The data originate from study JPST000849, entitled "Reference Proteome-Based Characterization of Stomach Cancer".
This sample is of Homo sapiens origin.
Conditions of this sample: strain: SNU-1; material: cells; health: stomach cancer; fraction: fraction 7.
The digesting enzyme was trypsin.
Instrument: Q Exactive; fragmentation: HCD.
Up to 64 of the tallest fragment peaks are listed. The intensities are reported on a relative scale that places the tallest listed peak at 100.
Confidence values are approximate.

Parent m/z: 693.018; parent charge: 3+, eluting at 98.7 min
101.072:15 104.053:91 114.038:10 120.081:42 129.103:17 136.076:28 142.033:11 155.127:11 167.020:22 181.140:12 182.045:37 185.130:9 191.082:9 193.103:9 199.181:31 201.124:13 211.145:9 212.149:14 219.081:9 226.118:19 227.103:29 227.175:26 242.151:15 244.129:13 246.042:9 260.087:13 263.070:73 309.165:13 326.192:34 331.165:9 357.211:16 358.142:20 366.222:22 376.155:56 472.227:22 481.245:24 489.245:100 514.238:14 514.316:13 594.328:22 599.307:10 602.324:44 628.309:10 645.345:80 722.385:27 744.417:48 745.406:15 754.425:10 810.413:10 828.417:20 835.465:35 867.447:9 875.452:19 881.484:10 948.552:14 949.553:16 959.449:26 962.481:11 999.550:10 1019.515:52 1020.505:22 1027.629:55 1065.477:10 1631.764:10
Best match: DM[Oxidation]IILPEMVGSMVGVYNGK[Label:13C(6)15N(2)] (confidence 90%)
Modified residues: oxidation on M2 and a heavy SILAC label on K19
Formula: C84[13C]6H149N19[15N]2O28S3
Monoisotopic mass: 2076.0185 Da
Bonds covered: 14 of 18
From protein: Small ribosomal subunit protein uS19 (RPS15, P62841)
Residues: 82-100
Measured neutral mass: 2076.032 Da
Residues the ladder does not order: D1-M2, P6-E7, G14-Y16
Annotation: y1 at 155.127, y2 at 212.149, y3 at 326.192, y6 at 645.345, y7 at 744.417, y8 at 875.452, y9 at 962.481, y10 at 1019.515, b2 at 263.070, b3 at 376.155, b4 at 489.245, b5 at 602.324, b7 at 828.417, b8 at 959.449, y3-NH3 at 309.165, y4-NH3 at 472.227, b3-H2O at 358.142, b7-H2O at 810.413, internal II-CO at 199.181, internal LP at 211.145, internal SM at 219.081, internal VGS-H2O at 226.118, internal PE at 227.103, internal II at 227.175, internal VGS at 244.129, immonium M at 104.053, immonium Y at 136.076